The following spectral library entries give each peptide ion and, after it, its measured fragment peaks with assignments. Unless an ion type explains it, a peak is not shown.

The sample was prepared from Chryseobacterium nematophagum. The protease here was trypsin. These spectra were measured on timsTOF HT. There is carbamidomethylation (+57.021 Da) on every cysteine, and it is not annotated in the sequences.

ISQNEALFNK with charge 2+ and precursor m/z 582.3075
261.156|0.181 <y_2+>;
315.128|0.047 <NEA internal>;
391.200|0.073 <y_3-NH3+>;
408.223|0.484 <y_3+>;
426.196|0.088 <b_4-NH3+>;
443.230|0.065 <b_4+>;
459.184|0.062 <SQNE internal>;
482.252|0.061 <y_8++>;
482.750|0.073 <y_8++ iso1>;
521.310|0.394 <y_4+>;
572.267|0.065 <b_5+>;
592.344|0.548 <y_5+>;
626.280|0.117 <b_6-NH3+>;
643.303|0.117 <b_6+>;
721.386|0.234 <y_6+>;
817.412|0.150 <y_7-H2O+>;
835.430|1.000 <y_7+>;
945.470|0.517 <y_8-H2O+>;
963.489|0.519 <y_8+>;
1033.499|0.287 <y_9-NH3+>;
1050.519|0.961 <y_9+>
Match confidence: confident

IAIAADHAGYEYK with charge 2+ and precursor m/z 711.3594
310.176|0.034 <y_2+>;
369.250|0.027 <b_4+>;
659.305|0.071 <y_5+>;
692.372|0.059 <b_7+>;
730.342|0.097 <y_6+>;
763.414|0.052 <b_8+>;
867.400|0.121 <y_7+>;
982.429|0.146 <y_8+>;
1053.465|0.224 <y_9+>;
1106.491|0.039 <y_10-H2O+>;
1112.540|0.094 <b_11+>;
1124.503|0.432 <y_10+>;
1237.590|0.408 <y_11+>;
1308.625|0.203 <y_12+>;
1421.711|1.000 <p+>
Match confidence: confident

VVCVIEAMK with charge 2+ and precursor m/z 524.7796
349.194|0.085 <y_3+>;
359.171|0.119 <b_3+>;
413.238|0.128 <VIEA internal>;
460.222|0.113 <y_4-H2O+>;
478.235|0.323 <y_4+>;
591.319|0.665 <y_5+>;
690.391|0.496 <y_6+>;
850.413|1.000 <y_7+>;
949.484|0.149 <y_8+>
Match confidence: confident

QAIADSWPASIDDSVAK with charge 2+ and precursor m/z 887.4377
296.161|0.054 <b_3-NH3+>;
313.186|0.056 <b_3+>;
367.193|0.037 <b_4-NH3+>;
384.224|0.047 <b_4+>;
481.243|0.076 <b_5-H2O+>;
482.222|0.040 <b_5-NH3+>;
499.254|0.098 <b_5+>;
568.276|0.081 <b_6-H2O+>;
569.256|0.209 <b_6-NH3+>;
586.282|0.145 <b_6+>;
634.303|0.159 <y_6+>;
744.367|0.099 <a_7+>;
747.390|0.099 <y_7+>;
754.356|0.150 <b_7-H2O+>;
772.372|0.160 <b_7+>;
834.422|0.075 <y_8+>;
878.920|0.065 <p-NH3++>;
905.456|0.062 <y_9+>;
1002.514|0.942 <y_10+>;
1188.588|0.087 <y_11+>;
1275.623|0.113 <y_12+>;
1390.647|0.076 <y_13+>;
1461.692|0.057 <y_14+>;
1462.688|0.073 <y_14+ iso1>;
1574.781|0.068 <y_15+>;
1773.875|1.000 <p+>
Match confidence: confident

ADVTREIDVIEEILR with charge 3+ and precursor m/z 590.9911
286.141|0.030 <b_3+>;
401.286|0.097 <y_3+>;
491.249|0.032 <b_9-H2O++>;
500.285|0.030 <TREI internal>;
530.336|0.208 <y_4+>;
641.369|0.121 <y_5-H2O+>;
659.374|1.000 <y_5+>;
743.418|0.163 <y_12++>;
772.457|0.419 <y_6+>;
792.947|0.060 <y_13++>;
900.442|0.529 <b_8+>;
999.510|0.494 <b_9+>;
1112.586|0.065 <b_10+>
Match confidence: confident